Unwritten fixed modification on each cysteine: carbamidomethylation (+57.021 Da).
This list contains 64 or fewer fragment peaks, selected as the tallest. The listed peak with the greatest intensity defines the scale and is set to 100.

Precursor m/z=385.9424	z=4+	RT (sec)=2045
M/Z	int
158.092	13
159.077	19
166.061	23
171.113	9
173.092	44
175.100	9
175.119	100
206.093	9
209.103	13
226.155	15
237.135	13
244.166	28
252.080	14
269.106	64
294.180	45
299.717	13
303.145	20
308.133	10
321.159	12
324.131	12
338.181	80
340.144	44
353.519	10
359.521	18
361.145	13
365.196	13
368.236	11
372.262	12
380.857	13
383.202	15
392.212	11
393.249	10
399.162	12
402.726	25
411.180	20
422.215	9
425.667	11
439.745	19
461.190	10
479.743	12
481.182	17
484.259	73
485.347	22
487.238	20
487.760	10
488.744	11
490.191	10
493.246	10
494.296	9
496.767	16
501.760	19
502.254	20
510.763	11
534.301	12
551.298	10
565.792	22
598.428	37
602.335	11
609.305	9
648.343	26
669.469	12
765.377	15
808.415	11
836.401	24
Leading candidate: MHAAYYRPGGVYR, probability 0.99
Mods: none | Formula: C70H101N21O17S | Cleavages seen: 9 of 12 | Protein's organism: Cupriavidus metallidurans | Precursor neutral mass: 1539.740 Da
Ion assignments: 175.119 is y1, 338.181 is y2, 551.298 is y5, 648.343 is y6, 402.726 is y7++, 484.259 is y8++, 565.792 is y9++, 269.106 is b2, 340.144 is b3, 411.180 is b4, 206.093 is b4++, 158.092 is y1-NH3, 321.159 is y2-NH3

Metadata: The sample is from Cupriavidus metallidurans CH34. Protease for the digest: trypsin. Acquired on Orbitrap Exploris 480 with HCD.